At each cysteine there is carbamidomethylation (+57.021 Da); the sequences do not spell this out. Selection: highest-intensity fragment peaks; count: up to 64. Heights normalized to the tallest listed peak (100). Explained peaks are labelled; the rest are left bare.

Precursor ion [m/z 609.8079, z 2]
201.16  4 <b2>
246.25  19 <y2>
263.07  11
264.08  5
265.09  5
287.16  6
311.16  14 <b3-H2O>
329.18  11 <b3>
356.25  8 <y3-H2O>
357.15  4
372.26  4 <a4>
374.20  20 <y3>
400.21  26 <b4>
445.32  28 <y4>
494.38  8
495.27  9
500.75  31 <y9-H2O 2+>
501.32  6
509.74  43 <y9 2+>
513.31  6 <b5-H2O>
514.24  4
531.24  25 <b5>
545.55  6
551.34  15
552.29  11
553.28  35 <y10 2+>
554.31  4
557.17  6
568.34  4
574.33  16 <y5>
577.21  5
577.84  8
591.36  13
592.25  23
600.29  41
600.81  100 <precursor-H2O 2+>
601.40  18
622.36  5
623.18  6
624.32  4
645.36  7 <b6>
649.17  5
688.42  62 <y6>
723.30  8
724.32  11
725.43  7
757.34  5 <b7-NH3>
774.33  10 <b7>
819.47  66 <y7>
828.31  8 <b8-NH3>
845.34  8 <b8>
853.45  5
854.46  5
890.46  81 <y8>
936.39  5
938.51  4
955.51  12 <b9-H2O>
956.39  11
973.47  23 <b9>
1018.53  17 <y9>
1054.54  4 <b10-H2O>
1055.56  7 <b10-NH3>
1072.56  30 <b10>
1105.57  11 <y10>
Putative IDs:
* ISQAMNEAQVK | 99%
Mods: none
Theoretical neutral mass: 1217.6074 Da
Cleavages seen: 10 of 10
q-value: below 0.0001
Protein's organism: Prymnesium parvum
Measured neutral mass: 1217.601 Da

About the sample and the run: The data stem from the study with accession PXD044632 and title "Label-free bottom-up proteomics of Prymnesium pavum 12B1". The sample was taken from Prymnesium parvum. Sample conditions: strain: 12B1; material: lyophilized cell pellet; extract: tryptic peptides (urea/SDS lysate). Digest: trypsin. Data were collected with CID fragmentation on Orbitrap Fusion. MS2 resolution: low (0.5 m/z tolerance).